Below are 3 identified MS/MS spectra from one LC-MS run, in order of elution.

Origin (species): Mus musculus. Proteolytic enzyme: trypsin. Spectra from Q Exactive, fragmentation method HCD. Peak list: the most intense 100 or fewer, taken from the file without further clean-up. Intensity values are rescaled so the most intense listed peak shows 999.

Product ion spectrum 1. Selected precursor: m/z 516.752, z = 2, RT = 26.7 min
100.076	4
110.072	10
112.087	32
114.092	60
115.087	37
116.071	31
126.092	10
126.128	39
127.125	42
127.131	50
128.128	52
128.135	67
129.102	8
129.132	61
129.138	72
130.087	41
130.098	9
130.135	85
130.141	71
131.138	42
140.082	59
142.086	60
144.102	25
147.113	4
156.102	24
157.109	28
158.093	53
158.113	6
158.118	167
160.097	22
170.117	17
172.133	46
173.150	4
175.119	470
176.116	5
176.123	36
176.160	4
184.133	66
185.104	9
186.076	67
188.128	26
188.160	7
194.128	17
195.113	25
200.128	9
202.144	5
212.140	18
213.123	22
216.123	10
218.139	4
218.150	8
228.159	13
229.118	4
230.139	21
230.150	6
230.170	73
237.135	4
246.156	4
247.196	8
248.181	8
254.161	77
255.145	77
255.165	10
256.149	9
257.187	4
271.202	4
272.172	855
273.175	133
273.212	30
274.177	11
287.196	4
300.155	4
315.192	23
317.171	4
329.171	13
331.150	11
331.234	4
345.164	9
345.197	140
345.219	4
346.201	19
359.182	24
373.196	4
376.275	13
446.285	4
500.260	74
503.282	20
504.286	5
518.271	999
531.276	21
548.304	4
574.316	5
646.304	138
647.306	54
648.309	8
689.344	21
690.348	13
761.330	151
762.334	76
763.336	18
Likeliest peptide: (tmt)-GM(ox)PDDPR
Estimated confidence: high, 95%
Intensity explained: 55%; Order not fixed by the main ion series: G1-P3
What each peak is:
112.087: imm R-17
126.128: reporter
127.125: reporter
127.131: reporter
128.128: reporter
128.135: reporter
129.132: reporter
129.138: reporter
130.135: reporter
130.141: reporter
131.138: reporter
157.109: y1-18
158.093: y1-17
158.113: y1-18 M+1
175.119: y1
176.123: y1 M+1
230.170: whole tag
254.161: y2-18
255.145: y2-17
255.165: y2-18 M+1
256.149: y2-17 M+1
272.172: y2
273.175: y2 M+1
274.177: y2 M+2
503.282: a3
504.286: a3 M+1
531.276: b3
646.304: b4
647.306: b4 M+1
648.309: b4 M+2
761.330: b5
762.334: b5 M+1
763.336: b5 M+2

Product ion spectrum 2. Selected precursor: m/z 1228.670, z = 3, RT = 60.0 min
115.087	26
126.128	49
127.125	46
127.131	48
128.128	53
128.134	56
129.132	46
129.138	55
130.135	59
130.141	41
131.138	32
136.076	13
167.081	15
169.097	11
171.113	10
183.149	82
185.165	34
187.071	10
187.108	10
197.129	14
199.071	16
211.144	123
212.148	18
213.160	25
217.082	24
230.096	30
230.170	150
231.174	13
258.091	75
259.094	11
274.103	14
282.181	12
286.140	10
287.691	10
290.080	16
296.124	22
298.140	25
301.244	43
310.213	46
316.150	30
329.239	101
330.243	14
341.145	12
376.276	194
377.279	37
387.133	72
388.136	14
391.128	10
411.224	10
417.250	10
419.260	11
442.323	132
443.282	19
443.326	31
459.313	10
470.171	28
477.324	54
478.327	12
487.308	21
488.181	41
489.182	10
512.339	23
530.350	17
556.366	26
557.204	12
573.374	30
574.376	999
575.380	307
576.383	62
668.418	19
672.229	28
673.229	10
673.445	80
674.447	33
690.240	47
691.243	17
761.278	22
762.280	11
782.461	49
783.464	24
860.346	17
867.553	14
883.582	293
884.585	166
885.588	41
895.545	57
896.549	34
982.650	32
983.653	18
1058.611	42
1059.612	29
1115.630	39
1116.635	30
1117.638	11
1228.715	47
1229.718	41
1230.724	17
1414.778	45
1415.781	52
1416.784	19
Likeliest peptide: (tmt)-VLPENIYGIGEPC(cam)ETSDAVLVSEVPLVPTK(tmt)
Estimated confidence: high, 90%
Intensity explained: 91%; Order not fixed by the main ion series: P3-E4, I9-E11, P12-E23, P25-L26
What each peak is:
126.128: reporter
127.125: reporter
127.131: reporter
128.128: reporter
128.134: reporter
129.132: reporter
129.138: reporter
130.135: reporter
130.141: reporter
131.138: reporter
136.076: imm Y
169.097: internal-VS-18
171.113: internal-GI
183.149: internal-LP-28
185.165: internal-VL-28
187.071: internal-GE
187.108: internal-VS
197.129: internal-VP
199.071: internal-SE-18
211.144: internal-LP
212.148: internal-LP M+1
213.160: internal-VL
217.082: internal-SE
230.096: internal-PC(cam)-28
230.170: whole tag
231.174: whole tag M+1
258.091: internal-PC(cam)
259.094: internal-PC(cam) M+1
274.103: internal-SDA
286.140: internal-DAV
287.691: y3^2
290.080: internal-C(cam)E
298.140: internal-VSE-18
301.244: a1
310.213: internal-VPL
316.150: internal-VSE
329.239: b1
330.243: b1 M+1
341.145: internal-PEN
376.276: y1
377.279: y1 M+1
387.133: internal-EPC(cam)
388.136: internal-EPC(cam) M+1
391.128: internal-C(cam)ET
442.323: b2
443.326: b2 M+1
459.313: y2-18
477.324: y2
478.327: y2 M+1
488.181: internal-PC(cam)ET
489.182: internal-PC(cam)ET M+1
556.366: y3-18
574.376: y3
575.380: y3 M+1
576.383: y3 M+2
668.418: b4
673.445: y4
674.447: y4 M+1
690.240: internal-PC(cam)ETSD
691.243: internal-PC(cam)ETSD M+1
782.461: b5
783.464: b5 M+1
867.553: a6
883.582: y6
884.585: y6 M+1
885.588: y6 M+2
895.545: b6
896.549: b6 M+1
982.650: y7
983.653: y7 M+1
1058.611: b7
1059.612: b7 M+1
1115.630: b8
1116.635: b8 M+1
1117.638: b8 M+2
1414.778: b11
1415.781: b11 M+1
1416.784: b11 M+2

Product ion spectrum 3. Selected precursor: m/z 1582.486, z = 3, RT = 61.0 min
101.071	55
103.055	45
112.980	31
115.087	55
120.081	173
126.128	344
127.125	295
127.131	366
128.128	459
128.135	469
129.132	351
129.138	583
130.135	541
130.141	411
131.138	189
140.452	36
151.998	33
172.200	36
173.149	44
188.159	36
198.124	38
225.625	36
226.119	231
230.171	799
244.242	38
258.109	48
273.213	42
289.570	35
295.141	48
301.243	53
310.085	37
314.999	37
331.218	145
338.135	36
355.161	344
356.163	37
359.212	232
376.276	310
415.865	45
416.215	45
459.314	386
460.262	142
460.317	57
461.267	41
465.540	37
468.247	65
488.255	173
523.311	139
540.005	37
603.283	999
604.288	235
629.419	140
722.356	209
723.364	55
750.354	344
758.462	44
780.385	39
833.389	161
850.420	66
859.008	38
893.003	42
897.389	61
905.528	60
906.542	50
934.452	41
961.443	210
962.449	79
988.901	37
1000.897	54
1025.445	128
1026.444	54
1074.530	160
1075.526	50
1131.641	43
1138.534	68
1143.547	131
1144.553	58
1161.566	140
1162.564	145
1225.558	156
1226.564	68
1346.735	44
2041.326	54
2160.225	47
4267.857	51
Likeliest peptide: (tmt)-EEDFM(ox)QLSPQELISVISNDSLNVEK(tmt)EEVVFEAVM(ox)K(tmt)
Estimated confidence: high, 90%
Intensity explained: 84%; Order not fixed by the main ion series: P9-V33
What each peak is:
101.071: imm Q
120.081: imm F
126.128: reporter
127.125: reporter
127.131: reporter
128.128: reporter
128.135: reporter
129.132: reporter
129.138: reporter
130.135: reporter
130.141: reporter
131.138: reporter
230.171: whole tag
331.218: a1
355.161: internal-PQE
356.163: internal-PQE M+1
359.212: b1
376.276: y1
459.314: y2-64
460.262: a2
460.317: y2-64 M+1
461.267: a2 M+1
468.247: internal-PQEL
488.255: b2
523.311: y2
603.283: b3
604.288: b3 M+1
629.419: y4-64
722.356: a4
723.364: a4 M+1
750.354: b4
758.462: y5-64
833.389: b5-64
897.389: b5
905.528: y6-64
961.443: b6-64
962.449: b6-64 M+1
1025.445: b6
1026.444: b6 M+1
1074.530: b7-64
1075.526: b7-64 M+1
1138.534: b7
1161.566: b8-64
1162.564: b8-64 M+1
1225.558: b8
1226.564: b8 M+1